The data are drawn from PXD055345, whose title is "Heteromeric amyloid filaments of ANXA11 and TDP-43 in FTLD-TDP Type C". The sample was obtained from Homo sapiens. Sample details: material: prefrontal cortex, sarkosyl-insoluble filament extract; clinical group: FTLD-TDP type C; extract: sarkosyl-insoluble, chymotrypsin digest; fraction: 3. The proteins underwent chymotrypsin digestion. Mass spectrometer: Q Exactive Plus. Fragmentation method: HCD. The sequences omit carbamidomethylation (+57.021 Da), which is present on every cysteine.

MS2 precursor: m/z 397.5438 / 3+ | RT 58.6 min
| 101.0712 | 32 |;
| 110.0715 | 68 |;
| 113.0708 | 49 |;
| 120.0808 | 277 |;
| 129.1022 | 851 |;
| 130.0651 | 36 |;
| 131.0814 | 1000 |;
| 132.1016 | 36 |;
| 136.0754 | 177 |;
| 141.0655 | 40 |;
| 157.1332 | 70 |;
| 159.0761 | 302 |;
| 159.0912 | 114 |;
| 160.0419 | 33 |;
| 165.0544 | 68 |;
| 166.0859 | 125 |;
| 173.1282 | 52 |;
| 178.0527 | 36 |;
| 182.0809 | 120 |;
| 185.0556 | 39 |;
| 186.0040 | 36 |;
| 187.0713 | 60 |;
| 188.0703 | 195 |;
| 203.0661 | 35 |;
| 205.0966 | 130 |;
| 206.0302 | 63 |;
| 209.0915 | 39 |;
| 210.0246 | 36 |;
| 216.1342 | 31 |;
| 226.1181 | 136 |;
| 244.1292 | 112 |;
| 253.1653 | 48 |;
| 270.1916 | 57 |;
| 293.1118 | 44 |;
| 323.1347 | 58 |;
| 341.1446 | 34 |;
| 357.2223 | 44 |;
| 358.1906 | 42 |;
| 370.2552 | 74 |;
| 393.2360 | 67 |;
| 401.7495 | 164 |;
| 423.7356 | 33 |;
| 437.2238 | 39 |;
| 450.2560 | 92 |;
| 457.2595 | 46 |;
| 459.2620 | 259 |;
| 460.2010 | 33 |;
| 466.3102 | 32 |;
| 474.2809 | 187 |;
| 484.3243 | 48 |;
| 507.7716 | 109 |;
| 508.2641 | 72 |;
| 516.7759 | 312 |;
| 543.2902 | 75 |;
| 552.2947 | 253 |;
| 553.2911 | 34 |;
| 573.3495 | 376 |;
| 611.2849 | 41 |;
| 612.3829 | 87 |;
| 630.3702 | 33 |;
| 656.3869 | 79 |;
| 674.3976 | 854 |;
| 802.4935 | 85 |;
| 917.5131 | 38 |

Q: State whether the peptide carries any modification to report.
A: None.

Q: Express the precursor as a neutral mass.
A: Neutral mass = 3 × (m/z − 1.00728) = 1189.610 Da.

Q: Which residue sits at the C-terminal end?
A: Tryptophan, W.

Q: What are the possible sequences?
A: SADDKTVRLW - 99%

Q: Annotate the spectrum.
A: 131.0814 = a2 | 674.3976 = y5 | 573.3495 = y4 | 516.7759 = y8++ | 159.0761 = b2 | 459.2620 = y7++ | 552.2947 = y9++ | 474.2809 = y3 | 401.7495 = y6++ | 205.0966 = y1 | 159.0912 = immonium W | 244.1292 = internal-DK | 507.7716 = y8-H2O++ | 450.2560 = y7-H2O++ | 802.4935 = y6 | 656.3869 = y5-H2O | 543.2902 = y9-H2O++ | 508.2641 = y8-NH3++ | 393.2360 = y6-NH3++ | 187.0713 = internal-AD | 270.1916 = internal-RL | 457.2595 = y3-NH3 | 357.2223 = internal-TVR | 141.0655 = b2-H2O | 437.2238 = b8++ | 917.5131 = y7 | 460.2010 = internal-DDKT | 216.1342 = internal-DK-CO